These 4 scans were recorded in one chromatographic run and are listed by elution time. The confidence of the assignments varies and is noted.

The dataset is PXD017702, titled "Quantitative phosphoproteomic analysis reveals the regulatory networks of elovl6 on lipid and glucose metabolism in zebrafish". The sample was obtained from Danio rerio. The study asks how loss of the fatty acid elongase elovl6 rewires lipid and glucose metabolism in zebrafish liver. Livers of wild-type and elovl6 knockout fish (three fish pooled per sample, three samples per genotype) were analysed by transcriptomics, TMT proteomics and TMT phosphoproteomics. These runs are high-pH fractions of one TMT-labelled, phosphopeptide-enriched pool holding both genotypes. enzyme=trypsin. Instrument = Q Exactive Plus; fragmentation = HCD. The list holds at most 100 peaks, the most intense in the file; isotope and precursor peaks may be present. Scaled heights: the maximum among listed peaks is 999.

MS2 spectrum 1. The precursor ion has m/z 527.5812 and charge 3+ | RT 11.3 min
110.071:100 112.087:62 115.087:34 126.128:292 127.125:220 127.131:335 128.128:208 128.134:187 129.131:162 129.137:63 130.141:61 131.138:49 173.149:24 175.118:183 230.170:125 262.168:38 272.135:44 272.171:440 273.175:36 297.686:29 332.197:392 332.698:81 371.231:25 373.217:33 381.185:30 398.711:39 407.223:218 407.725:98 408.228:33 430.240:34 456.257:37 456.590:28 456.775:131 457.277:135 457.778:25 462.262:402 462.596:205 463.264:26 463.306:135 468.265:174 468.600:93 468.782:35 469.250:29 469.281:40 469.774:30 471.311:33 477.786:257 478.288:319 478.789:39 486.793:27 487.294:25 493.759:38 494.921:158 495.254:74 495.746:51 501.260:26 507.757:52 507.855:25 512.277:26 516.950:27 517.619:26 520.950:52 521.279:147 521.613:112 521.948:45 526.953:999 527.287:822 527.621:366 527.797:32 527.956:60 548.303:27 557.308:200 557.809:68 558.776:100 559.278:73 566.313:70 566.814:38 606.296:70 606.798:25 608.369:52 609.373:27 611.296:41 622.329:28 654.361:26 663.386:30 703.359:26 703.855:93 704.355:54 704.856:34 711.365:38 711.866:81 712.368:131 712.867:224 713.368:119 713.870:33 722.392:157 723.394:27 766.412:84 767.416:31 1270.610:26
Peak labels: 175.118 = y1, 272.171 = y2, 262.168 = b2^2, 297.686 = b3^2, 381.185 = b4^2, 507.757 = b7^2, 469.250 = y5-H3PO4, 722.392 = y8-H3PO4, 663.386 = b4-H3PO4, 332.197 = b4-H3PO4^2, 606.296 = b10-H3PO4^2, 494.921 = p-H3PO4^3, 110.071 = H immonium, 112.087 = R-NH3 immonium, 230.170 = intact tag, 126.128 = reporter, 127.125 = reporter, 127.131 = reporter, 128.128 = reporter, 128.134 = reporter, 129.131 = reporter, 129.137 = reporter, 130.141 = reporter, 131.138 = reporter, 273.175 = y2 13C, 332.698 = b4-H3PO4^2 13C, 495.254 = p-H3PO4^3 13C, 606.798 = b10-H3PO4^2 13C, 723.394 = y8-H3PO4 13C
Potential peptides:
1) (+229.16)-HRAS(+79.97)PGVAGS(+79.97)PR (firm)
PTMs: a TMT 6/10/11-plex tag on the N-terminus, phosphorylation on S4 and phosphorylation on S10 | Calculated mass: 1579.7224 Da | Error: -0.4 ppm | Source protein: Nuclear receptor coactivator 2 (ncoa2, Q98TW1) | Protein's organism: Danio rerio | Measured neutral mass: 1579.722 Da | Residues the ladder does not order: H1-R2, P5-V7, A8-S10

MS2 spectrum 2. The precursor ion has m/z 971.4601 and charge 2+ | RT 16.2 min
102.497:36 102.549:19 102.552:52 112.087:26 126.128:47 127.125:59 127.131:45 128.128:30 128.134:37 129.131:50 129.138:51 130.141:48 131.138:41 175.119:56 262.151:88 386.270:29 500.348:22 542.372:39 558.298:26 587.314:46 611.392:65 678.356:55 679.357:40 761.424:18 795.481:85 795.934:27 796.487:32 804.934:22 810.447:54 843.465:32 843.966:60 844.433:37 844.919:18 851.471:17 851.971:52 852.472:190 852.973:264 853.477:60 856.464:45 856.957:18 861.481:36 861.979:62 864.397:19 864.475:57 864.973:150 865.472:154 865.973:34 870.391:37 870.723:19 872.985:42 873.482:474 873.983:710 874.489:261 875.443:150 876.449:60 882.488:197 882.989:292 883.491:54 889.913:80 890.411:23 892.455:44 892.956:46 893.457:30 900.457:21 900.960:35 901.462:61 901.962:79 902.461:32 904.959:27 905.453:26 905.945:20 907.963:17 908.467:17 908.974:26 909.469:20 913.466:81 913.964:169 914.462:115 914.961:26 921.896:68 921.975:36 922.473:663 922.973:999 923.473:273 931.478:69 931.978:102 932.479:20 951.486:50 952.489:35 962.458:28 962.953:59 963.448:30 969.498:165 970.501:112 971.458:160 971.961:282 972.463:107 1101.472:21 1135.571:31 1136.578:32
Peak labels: 175.119 = y1, 262.151 = y2, 587.314 = y5, 969.498 = y9, 386.270 = b1, 542.372 = b2, 951.486 = y9-H2O, 1135.571 = y11-H3PO4, 611.392 = b3-H3PO4, 875.443 = b5-H3PO4, 922.473 = p-H3PO4^2, 962.458 = p-H2O^2, 962.953 = p-NH3^2, 971.458 = p^2, 112.087 = R-NH3 immonium, 126.128 = reporter, 127.125 = reporter, 127.131 = reporter, 128.128 = reporter, 128.134 = reporter, 129.131 = reporter, 129.138 = reporter, 130.141 = reporter, 131.138 = reporter, 876.449 = b5-H3PO4 13C, 922.973 = p-H3PO4^2 13C, 923.473 = p-H3PO4^2 13C2, 952.489 = y9-H2O 13C, 963.448 = p-NH3^2 13C, 970.501 = y9 13C, 971.961 = p^2 13C, 972.463 = p^2 13C2, 1136.578 = y11-H3PO4 13C
Potential peptides:
1) (+229.16)-RRS(+79.97)PS(+79.97)PPSTPVESR (tentative)
2) (+229.16)-RRS(+79.97)PSPPST(+79.97)PVESR (speculative)
3) (+229.16)-RRS(+79.97)PSPPS(+79.97)TPVESR (speculative)
Localization is not certain.
Source protein: SWI/SNF complex subunit SMARCC1 isoform X1 (smarcc1a, F1Q9K1) | Protein's organism: Danio rerio | Measured neutral mass: 1940.906 Da

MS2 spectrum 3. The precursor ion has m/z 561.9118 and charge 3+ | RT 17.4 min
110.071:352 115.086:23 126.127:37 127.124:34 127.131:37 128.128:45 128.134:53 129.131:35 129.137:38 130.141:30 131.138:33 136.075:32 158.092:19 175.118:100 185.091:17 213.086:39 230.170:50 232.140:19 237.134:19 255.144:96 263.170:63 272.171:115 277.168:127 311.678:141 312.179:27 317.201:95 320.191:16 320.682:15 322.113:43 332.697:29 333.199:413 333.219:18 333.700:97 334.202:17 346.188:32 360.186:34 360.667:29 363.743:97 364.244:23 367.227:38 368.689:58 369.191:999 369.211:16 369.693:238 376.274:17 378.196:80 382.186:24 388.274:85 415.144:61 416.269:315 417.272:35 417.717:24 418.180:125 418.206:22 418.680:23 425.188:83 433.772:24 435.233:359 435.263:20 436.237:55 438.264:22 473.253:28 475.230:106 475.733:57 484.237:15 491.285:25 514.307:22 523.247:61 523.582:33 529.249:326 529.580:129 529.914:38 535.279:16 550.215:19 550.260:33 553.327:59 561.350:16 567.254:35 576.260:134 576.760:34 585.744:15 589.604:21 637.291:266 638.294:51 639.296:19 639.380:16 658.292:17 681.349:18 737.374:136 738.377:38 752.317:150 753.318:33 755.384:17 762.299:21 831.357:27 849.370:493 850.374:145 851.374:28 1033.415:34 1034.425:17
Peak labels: 175.118 = y1, 272.171 = y2, 435.233 = y3, 550.260 = y4, 637.291 = y5, 752.317 = y6, 849.370 = y7, 425.188 = y7^2, 317.201 = b1, 416.269 = b2, 553.327 = b3, 277.168 = b3^2, 360.667 = b4^2, 418.180 = b5^2, 158.092 = y1-NH3, 255.144 = y2-NH3, 418.206 = y3-NH3, 831.357 = y7-H2O, 1033.415 = y9-H3PO4, 585.744 = y10-H3PO4^2, 311.678 = b4-H3PO4^2, 737.374 = b5-H3PO4, 369.191 = b5-H3PO4^2, 417.717 = b6-H3PO4^2, 475.230 = b7-H3PO4^2, 576.260 = b9-H3PO4^2, 388.274 = a2, 529.249 = p-H3PO4^3, 185.091 = int. DP-CO, 213.086 = int. DP, 237.134 = int. VH, 415.144 = int. DPDS, 110.071 = H immonium, 136.075 = Y immonium, 230.170 = intact tag, 126.127 = reporter, 127.124 = reporter, 127.131 = reporter, 128.128 = reporter, 128.134 = reporter, 129.131 = reporter, 129.137 = reporter, 130.141 = reporter, 131.138 = reporter, 312.179 = b4-H3PO4^2 13C, 369.693 = b5-H3PO4^2 13C, 417.272 = b2 13C, 418.680 = b5^2 13C, 436.237 = y3 13C, 475.733 = b7-H3PO4^2 13C, 529.580 = p-H3PO4^3 13C, 529.914 = p-H3PO4^3 13C2, 576.760 = b9-H3PO4^2 13C, 638.294 = y5 13C, 639.296 = y5 13C2, 738.377 = b5-H3PO4 13C, 753.318 = y6 13C, 850.374 = y7 13C, 851.374 = y7 13C2, 1034.425 = y9-H3PO4 13C
Potential peptides:
1) (+229.16)-SVHS(+79.97)DPDSDYPR (firm)
PTMs: a TMT 6/10/11-plex tag on the N-terminus and phosphorylation on S4 | Calculated mass: 1682.7140 Da | Error: -0.3 ppm | Source protein: Tight junction protein ZO-2b isoform X1 (tjp2b, A0AB32U188) | Protein's organism: Danio rerio | Measured neutral mass: 1682.714 Da | Residues the ladder does not order: none

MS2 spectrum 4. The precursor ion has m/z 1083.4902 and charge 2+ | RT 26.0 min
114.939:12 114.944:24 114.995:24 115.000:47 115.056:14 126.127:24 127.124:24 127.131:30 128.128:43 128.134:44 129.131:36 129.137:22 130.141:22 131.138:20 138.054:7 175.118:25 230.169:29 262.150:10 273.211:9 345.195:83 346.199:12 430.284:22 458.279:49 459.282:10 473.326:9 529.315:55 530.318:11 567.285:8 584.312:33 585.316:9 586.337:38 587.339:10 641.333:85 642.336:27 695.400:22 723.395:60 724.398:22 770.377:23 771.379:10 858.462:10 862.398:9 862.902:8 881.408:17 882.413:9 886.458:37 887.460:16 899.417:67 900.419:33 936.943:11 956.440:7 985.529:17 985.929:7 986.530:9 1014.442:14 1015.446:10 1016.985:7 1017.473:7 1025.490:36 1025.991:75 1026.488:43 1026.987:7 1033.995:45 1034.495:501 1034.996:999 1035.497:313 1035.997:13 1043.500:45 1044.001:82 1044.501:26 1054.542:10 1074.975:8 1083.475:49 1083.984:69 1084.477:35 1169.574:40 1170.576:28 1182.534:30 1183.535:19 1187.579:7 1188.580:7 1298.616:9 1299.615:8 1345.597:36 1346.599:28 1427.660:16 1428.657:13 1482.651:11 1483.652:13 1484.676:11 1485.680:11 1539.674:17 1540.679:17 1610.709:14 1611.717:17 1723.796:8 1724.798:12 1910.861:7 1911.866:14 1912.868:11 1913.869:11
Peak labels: 175.118 = y1, 262.150 = y2, 584.312 = y5, 641.333 = y6, 770.377 = y7, 899.417 = y8, 1014.442 = y9, 345.195 = b1, 458.279 = b2, 529.315 = b3, 586.337 = b4, 723.395 = b5, 886.458 = b6, 985.529 = b7, 567.285 = y5-NH3, 881.408 = y8-H2O, 1182.534 = y11-H3PO4, 1345.597 = y12-H3PO4, 1482.651 = y13-H3PO4, 1539.674 = y14-H3PO4, 1610.709 = y15-H3PO4, 1723.796 = y16-H3PO4, 862.398 = y16-H3PO4^2, 1054.542 = b8-H3PO4, 1169.574 = b9-H3PO4, 1298.616 = b10-H3PO4, 1427.660 = b11-H3PO4, 1484.676 = b12-H3PO4, 430.284 = a2, 695.400 = a5, 858.462 = a6, 1034.495 = p-H3PO4^2, 1074.975 = p-NH3^2, 230.169 = intact tag, 126.127 = reporter, 127.124 = reporter, 127.131 = reporter, 128.128 = reporter, 128.134 = reporter, 129.131 = reporter, 129.137 = reporter, 130.141 = reporter, 131.138 = reporter, 346.199 = b1 13C, 459.282 = b2 13C, 530.318 = b3 13C, 585.316 = y5 13C, 587.339 = b4 13C, 642.336 = y6 13C, 724.398 = b5 13C, 771.379 = y7 13C, 862.902 = y16-H3PO4^2 13C, 882.413 = y8-H2O 13C, 887.460 = b6 13C, 900.419 = y8 13C, 986.530 = b7 13C, 1015.446 = y9 13C, 1034.996 = p-H3PO4^2 13C, 1035.497 = p-H3PO4^2 13C2, 1035.997 = p-H3PO4^2 13C3, 1170.576 = b9-H3PO4 13C, 1183.535 = y11-H3PO4 13C, 1299.615 = b10-H3PO4 13C, 1346.599 = y12-H3PO4 13C, 1428.657 = b11-H3PO4 13C, 1483.652 = y13-H3PO4 13C, 1485.680 = b12-H3PO4 13C, 1540.679 = y14-H3PO4 13C, 1611.717 = y15-H3PO4 13C, 1724.798 = y16-H3PO4 13C
Potential peptides:
1) (+229.16)-DIAGHYVS(+79.97)DEEGPPQSR (firm)
PTMs: a TMT 6/10/11-plex tag on the N-terminus and phosphorylation on S8 | Calculated mass: 2164.9629 Da | Error: +1.3 ppm | Source protein: 2-methoxy-6-polyprenyl-1,4-benzoquinol methylase, mitochondrial (coq5, Q66L51) | Protein's organism: Danio rerio | Measured neutral mass: 2164.966 Da | Residues the ladder does not order: P13-Q15